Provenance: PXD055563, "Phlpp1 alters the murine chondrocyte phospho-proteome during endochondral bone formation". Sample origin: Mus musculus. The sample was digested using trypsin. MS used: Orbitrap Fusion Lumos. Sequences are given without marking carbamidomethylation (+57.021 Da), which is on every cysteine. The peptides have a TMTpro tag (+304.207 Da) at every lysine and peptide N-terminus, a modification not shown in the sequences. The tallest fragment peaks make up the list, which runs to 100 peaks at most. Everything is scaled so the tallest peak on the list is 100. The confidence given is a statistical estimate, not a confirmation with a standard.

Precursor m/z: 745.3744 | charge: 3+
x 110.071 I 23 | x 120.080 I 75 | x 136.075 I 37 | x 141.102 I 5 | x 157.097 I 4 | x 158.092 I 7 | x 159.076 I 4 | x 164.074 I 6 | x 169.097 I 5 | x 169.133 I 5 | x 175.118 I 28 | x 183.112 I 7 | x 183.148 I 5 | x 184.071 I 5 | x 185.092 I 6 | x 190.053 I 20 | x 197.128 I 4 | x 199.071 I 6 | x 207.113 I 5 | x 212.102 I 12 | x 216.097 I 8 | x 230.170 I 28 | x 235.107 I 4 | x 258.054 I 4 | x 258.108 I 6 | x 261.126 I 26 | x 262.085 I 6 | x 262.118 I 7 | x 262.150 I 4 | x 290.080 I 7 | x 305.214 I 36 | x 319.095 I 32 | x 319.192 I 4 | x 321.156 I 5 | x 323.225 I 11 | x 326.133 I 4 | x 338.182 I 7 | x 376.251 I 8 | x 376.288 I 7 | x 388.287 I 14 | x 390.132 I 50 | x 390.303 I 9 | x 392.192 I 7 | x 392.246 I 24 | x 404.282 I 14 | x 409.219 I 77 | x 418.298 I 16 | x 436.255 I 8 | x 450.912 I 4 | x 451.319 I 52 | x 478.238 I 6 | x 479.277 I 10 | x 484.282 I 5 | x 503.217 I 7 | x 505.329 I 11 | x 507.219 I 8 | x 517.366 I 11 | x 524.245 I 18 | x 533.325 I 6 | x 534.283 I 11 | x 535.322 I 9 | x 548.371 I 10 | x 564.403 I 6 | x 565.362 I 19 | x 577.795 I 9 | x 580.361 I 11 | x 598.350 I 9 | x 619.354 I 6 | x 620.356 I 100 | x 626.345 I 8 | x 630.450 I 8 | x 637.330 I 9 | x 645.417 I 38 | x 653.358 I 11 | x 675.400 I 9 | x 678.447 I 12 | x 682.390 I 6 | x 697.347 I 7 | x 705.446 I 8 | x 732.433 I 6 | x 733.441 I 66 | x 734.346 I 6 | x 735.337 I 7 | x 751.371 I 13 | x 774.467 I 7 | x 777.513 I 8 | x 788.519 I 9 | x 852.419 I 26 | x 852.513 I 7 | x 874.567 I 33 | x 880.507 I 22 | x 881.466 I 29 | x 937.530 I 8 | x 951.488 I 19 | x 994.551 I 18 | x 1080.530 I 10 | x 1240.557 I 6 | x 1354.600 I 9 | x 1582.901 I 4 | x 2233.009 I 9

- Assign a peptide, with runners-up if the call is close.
  SLDLFNCEVTNLN(+0.98)AYR [very high, 99%]

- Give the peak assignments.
  b_3+ (620.356); y_3+ (409.219); imm F (120.080); b_4+ (733.441); imm Y (136.075); intact tag (305.214); y_1+ (175.118); y_7+ (852.419); b_1+ (392.246); b_5+ (880.507); y_8+ (951.488); y_4+ (524.245); b_6+ (994.551); y_6+ (751.371); b_2+ (505.329); y_9+ (1080.530); y_5+ (637.330); y_11+ (1354.600); internal-TN (216.097); y_4-NH3+ (507.219); a_4+ (705.446); internal-FN (262.118); y_1-NH3+ (158.092); internal-CE (290.080); y_2+ (338.182); y_3-NH3+ (392.192); a_5+ (852.513); internal-CE-CO (262.085); y_10+ (1240.557); y_6-NH3+ (734.346); y_2-NH3+ (321.156); internal-AY-CO (207.113); internal-AY (235.107)

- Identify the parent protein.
  Acidic leucine-rich nuclear phosphoprotein 32 family member A (Anp32a, O35381), residues 117 to 132.

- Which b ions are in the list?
  b1, b2, b3, b4, b5 and b6.

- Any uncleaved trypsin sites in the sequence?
  Zero missed sites.

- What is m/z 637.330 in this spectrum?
  That's y_5+ at m/z 637.330, in other words the last 5 residues (LNAYR), charge 1+.